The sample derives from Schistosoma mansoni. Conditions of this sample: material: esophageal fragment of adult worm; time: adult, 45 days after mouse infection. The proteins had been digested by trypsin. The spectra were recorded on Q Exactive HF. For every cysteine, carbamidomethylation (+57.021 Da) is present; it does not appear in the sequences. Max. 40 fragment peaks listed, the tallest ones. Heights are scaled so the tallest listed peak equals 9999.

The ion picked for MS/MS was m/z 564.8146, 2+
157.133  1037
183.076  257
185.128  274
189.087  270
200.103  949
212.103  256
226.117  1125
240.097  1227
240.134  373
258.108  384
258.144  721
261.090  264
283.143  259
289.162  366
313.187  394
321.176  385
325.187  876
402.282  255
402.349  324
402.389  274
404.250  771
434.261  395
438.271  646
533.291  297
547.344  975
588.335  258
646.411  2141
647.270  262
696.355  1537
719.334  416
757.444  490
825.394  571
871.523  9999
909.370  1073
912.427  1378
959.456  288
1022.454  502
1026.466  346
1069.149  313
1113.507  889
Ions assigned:
* 321.176 = y3 +SSK
* 434.261 = y4 +L
* 547.344 = y5 +L
* 646.411 = y6 +V
* 871.523 = y8 +PQ
* 258.108 = b2 +EQ
* 757.444 = y7-NH3
* 240.097 = b2-H2O
* 226.117 = QP internal
* 325.187 = PQV internal
* 438.271 = PQVL internal
Top hit: EQPQVLLSSK (99%)
PTMs: none; Precursor error: -3.5 ppm; Explained intensity: 55%; Cleavages seen: 5 of 9; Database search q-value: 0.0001; Species: Schistosoma mansoni; Precursor neutral mass: 1127.615 Da
Probably mixed in: IAQIKEEMEASNSEYEKEK, charge 4, m/z 564.77; its peaks: b2 185.128, b3 313.187, y3 404.250, y4 533.291, y5 696.355, y6 825.394, y7 912.427, y8 1026.466, y9 1113.507